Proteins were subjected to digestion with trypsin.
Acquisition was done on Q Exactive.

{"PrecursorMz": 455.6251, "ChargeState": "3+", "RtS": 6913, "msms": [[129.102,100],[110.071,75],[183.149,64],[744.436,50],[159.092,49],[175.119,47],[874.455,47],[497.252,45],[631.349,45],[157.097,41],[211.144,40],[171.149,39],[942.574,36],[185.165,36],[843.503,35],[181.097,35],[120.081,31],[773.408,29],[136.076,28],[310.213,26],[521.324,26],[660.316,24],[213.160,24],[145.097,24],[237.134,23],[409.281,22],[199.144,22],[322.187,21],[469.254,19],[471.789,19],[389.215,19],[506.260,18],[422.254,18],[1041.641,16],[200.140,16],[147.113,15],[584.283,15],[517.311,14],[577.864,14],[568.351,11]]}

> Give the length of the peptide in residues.
Number of residues: 12.

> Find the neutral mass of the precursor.
By the relation M = (m/z − 1.00728) × 3, M is 1363.853 Da.

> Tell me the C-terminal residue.
Arginine (R)

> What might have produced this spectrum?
{"LPIVVVINKVDR": "near certain"}

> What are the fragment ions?
183.15 a2; 744.44 y6; 175.12 y1; 631.35 y5; 211.14 b2; 942.57 y8; 843.50 y7; 310.21 int(PIV); 521.32 y9 2+; 409.28 int(PIVV); 471.79 y8 2+; 389.22 y3; 422.25 y7 2+; 1041.64 y9; 517.31 y4; 577.86 y10 2+

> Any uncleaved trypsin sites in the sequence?
Cleavage was missed after K9, for a total of 1.